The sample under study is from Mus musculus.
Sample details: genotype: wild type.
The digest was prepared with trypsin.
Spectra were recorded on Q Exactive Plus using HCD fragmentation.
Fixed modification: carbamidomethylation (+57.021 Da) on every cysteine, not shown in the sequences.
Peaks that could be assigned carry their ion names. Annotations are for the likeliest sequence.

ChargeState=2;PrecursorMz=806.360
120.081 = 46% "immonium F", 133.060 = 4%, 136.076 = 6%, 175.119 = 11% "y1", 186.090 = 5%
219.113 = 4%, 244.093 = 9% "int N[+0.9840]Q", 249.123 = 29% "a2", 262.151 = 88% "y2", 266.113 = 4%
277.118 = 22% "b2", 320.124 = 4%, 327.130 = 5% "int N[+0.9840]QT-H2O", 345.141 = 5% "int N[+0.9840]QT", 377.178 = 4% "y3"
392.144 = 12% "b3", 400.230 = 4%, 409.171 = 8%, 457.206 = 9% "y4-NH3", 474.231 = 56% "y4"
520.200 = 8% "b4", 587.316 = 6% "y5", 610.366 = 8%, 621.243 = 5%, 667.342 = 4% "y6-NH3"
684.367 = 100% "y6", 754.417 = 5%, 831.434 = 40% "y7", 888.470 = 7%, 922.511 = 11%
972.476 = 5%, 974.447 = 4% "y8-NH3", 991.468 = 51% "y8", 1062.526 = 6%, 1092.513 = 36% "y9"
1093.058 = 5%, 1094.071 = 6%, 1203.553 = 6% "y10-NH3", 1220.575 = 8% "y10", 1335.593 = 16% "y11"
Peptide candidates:
  FEN[+0.9840]QTCFPLPDSR	99%
Monoisotopic mass: 1610.7035 Da | Matched intensity: 85% | Cleavages seen: 11 of 12 | From protein: Versican core protein (Vcan, Q62059) | Residues whose order the peaks leave open: F1-E2